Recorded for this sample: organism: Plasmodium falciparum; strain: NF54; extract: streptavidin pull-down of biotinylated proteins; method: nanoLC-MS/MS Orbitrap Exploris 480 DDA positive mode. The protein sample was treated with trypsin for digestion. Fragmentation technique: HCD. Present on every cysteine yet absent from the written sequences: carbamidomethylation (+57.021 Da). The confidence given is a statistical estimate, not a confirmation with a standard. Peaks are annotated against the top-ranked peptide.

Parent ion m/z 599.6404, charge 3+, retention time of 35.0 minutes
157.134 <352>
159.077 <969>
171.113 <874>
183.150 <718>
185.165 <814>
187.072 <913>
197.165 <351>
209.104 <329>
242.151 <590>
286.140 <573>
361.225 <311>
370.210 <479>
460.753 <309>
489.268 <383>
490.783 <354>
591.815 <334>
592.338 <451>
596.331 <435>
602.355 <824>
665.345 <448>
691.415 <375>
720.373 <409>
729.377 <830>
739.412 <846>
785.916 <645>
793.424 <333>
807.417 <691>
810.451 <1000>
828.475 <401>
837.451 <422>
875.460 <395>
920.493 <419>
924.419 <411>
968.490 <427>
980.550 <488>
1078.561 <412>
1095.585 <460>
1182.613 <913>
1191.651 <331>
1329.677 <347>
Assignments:
691.415: y6
828.475: y7 +H
1191.651: y10 +SYL
596.331: y10 2+
187.072: b2 +AD
159.077: a2
Call: ADGTNFSYLHVLGFQK (high, 90%)
Elemental formula: C83H121N21O24
Share of listed intensity explained: 16%
Backbone bonds with an ion: 4 of 15
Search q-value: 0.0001
Neutral mass: 1795.899 Da
Order not shown by the fragments: A1-D2, G3-F6, S7-L9, V11-K16
Another precursor seems to contribute: VADALTNAVAHVDDMPNALSALSDLHAHK, 5+, precursor 600.10. Ions: b2 171.113, b3 286.140, y7 807.417, y8 920.493, y10 1078.561